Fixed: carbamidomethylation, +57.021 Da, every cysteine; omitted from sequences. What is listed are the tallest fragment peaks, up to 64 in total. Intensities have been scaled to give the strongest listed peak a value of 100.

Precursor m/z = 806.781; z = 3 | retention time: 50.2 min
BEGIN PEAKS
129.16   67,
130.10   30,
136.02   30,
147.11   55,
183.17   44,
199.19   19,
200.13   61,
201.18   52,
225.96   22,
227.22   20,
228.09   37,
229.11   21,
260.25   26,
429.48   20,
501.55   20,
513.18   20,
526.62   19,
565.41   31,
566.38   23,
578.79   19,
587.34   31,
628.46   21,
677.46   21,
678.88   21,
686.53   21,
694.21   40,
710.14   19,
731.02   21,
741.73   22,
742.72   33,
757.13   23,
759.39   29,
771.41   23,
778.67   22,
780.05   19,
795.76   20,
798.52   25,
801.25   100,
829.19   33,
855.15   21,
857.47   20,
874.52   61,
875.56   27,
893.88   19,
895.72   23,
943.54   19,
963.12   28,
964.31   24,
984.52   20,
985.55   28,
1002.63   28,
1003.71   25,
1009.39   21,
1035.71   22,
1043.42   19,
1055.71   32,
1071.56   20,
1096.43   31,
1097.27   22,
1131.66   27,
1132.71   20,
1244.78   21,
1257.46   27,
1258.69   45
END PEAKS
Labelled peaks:
y1 +K 147.11
y2 +L 260.25
y5 +ILT 587.34
y7 +GD 759.39
y8 +N[Deamidated] 874.52
y9 +K 1002.63
y10 +E 1131.66
y11 +I 1244.78
y15++ 829.19
y20++ 1096.43
b2 +QV 228.09
y1-H2O 129.16
y8-NH3 857.47
y9-H2O 984.52
y9-NH3 985.55
y14-H2O++ 771.41
b10-H2O 1043.42
b11-H2O++ 578.79
a2 200.13
y17++ or b9-NH3 943.54
y8 isotope 875.56
y10 isotope 1132.71
Proposed sequence: QVASM[Oxidation]TKPTTIIEKN[Deamidated]GDILTLK
Confidence: 95%
Modified residues: oxidation on M5 and deamidation on N15
Chemical formula: C105H184N26O36S
Matched intensity: 38%
Backbone bonds with an ion: 10 of 21
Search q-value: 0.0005
Source protein: Fatty acid-binding protein, heart (FABP3, P05413)
Protein's organism: Homo sapiens
Measured neutral mass: 2417.321 Da
Order taken from the database: Q1-V2, A3-K7, P8-I11, G16-D17, I18-T20

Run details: The analysed material came from Homo sapiens. Recorded for this sample: material: endomyocardial biopsy, amyloid-rich microdissected area; clinical group: cardiac amyloidosis; extract: S-Trap tryptic digest. Peptides were generated by digestion with trypsin. Instrument used: Orbitrap Fusion. Fragmentation used: HCD. The fragment scans are low resolution (about ±0.5 m/z).